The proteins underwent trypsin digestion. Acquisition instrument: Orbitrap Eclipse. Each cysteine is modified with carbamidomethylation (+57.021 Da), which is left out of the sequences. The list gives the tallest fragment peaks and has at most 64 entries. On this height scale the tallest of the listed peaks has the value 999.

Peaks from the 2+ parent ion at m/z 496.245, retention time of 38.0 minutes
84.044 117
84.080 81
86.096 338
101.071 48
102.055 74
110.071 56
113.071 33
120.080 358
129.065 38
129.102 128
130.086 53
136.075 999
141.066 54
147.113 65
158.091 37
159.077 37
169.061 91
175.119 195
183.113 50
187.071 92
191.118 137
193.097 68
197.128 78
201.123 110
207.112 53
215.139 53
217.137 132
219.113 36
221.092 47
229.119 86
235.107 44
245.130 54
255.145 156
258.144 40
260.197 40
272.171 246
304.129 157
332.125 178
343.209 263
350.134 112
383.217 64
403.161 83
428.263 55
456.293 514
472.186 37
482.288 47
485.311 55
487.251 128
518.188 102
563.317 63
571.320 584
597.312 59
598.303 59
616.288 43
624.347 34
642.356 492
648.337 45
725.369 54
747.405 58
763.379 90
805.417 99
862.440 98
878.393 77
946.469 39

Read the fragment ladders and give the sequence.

The precursor is at m/z 496.245, its charge is 2+, and its neutral mass is 990.475 Da.

For the y series, read from the C-terminus and start from water plus a proton (19.018):
y1 175.119: +156.101 = R
y2 272.171: +97.052 = P
y3 343.209: +71.038 = A
y4 456.293: +113.084 = L/I
y5 571.320: +115.027 = D
y6 642.356: +71.036 = A
y7 805.417: +163.061 = Y
y8 862.440: +57.023 = G
Spacing between the final y ion and MH+: 129.04 = E

b ions: N-terminus first, starting mass one proton (1.007):
b(n) 187.071: +186.064 = a gap that fits W, or A + D, or E + G (order open)
b(n) 350.134: +163.063 = Y

Answer: the peptide is EGYADLAPR, with calculated mass 990.477 Da. These steps cannot tell L from I.

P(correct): 99%
Matched peaks: 175.119 -> y1, 272.171 -> y2, 343.209 -> y3, 456.293 -> y4, 571.320 -> y5, 642.356 -> y6, 805.417 -> y7, 862.440 -> y8, 187.071 -> b2, 350.134 -> b3, 158.091 -> y1-NH3, 255.145 -> y2-NH3, 624.347 -> y6-H2O, 169.061 -> b2-H2O, 332.125 -> b3-H2O, 403.161 -> b4-H2O, 518.188 -> b5-H2O, 102.055 -> a1, 159.077 -> a2, 193.097 -> int GY-CO, 201.123 -> int DL-CO, 207.112 -> int YA-CO, 221.092 -> int GY, 229.119 -> int DL, 235.107 -> int YA, 84.044 -> E-H2O immonium, 86.096 -> L/I immonium, 136.075 -> Y immonium